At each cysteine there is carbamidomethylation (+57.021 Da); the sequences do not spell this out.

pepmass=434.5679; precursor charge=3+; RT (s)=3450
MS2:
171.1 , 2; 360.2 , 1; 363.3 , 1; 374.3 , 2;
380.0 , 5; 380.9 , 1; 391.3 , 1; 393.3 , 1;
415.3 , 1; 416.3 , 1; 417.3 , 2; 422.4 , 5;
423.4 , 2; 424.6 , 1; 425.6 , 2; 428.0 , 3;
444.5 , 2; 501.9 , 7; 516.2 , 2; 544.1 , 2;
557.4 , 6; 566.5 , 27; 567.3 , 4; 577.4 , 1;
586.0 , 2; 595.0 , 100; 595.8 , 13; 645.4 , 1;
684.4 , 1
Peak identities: 380.0: y6^2; 501.9: y8^2; 566.5: y9^2; 595.0: y10^2; 171.1: b2; 544.1: b5; 557.4: y9-H2O^2
Peptide candidates:
* LGEDEIEQIKK: very strong, 99%
Molecular formula: C56H96N14O21; Mass error: -4.3 ppm; Bond coverage: 4 of 10; Neutral mass: 1300.682 Da; Residues the ladder does not order: D4-E5, I6-K11

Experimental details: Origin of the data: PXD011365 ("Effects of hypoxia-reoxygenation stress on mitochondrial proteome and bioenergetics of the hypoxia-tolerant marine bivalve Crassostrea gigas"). Taxon: Magallana gigas. Recorded for this sample: material: gill mitochondria; extract: phosphoprotein-enriched mitochondrial proteins. Protease used: trypsin. Method used for fragmentation: CID. Fragments were measured at unit resolution, so match them within 0.5 m/z.